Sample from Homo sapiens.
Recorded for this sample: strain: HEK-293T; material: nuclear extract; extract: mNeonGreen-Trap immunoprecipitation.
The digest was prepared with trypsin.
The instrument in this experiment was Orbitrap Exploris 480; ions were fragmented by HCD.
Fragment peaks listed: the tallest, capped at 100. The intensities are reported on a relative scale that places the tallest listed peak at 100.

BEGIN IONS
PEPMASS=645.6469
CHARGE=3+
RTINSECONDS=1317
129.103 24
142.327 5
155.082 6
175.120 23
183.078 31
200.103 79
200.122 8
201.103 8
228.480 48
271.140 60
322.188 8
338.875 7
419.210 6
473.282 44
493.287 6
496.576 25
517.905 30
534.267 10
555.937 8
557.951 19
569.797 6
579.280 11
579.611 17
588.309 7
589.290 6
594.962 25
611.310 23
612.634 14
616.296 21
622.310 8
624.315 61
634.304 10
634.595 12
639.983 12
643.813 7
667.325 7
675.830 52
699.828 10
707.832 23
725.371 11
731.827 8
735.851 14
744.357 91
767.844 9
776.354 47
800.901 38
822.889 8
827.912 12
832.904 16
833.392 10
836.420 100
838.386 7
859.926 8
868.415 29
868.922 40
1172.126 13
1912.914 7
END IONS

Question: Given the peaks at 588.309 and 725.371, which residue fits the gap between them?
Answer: Taking the difference yields 137.062, in agreement with histidine (H), residue mass 137.059.

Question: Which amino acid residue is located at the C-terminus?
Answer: Arginine (R).

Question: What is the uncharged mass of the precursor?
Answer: It is 1933.919 Da, since (m/z − 1.00728) × 3 gives that value.

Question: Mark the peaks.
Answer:
175.120  y_1 +R
473.282  y_4 +AQV
588.309  y_5 +D
725.371  y_6 +H
569.797  y_9(2+) +REQ
707.832  y_11(2+) +EM(ox)
776.354  y_12(2+) +H
832.904  y_13(2+) +L
868.415  y_14(2+) +A
579.280  y_14(3+)
200.103  b_2 +AQ
271.140  b_3 +A
731.827  b_12(2+)
634.304  y_10-18(2+)
675.830  y_11-64(2+)
744.357  y_12-64(2+)
767.844  y_12-17(2+)
800.901  y_13-64(2+)
836.420  y_14-64(2+)
183.078  b_2-17
624.315  prec-64(3+)
639.983  prec-17(3+)
322.188  int(ALH)
579.611  y_14(3+) 13C
868.922  y_14(2+) 13C

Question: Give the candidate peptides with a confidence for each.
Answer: AQALHEM(ox)REQHDAQVR
Match confidence: 99%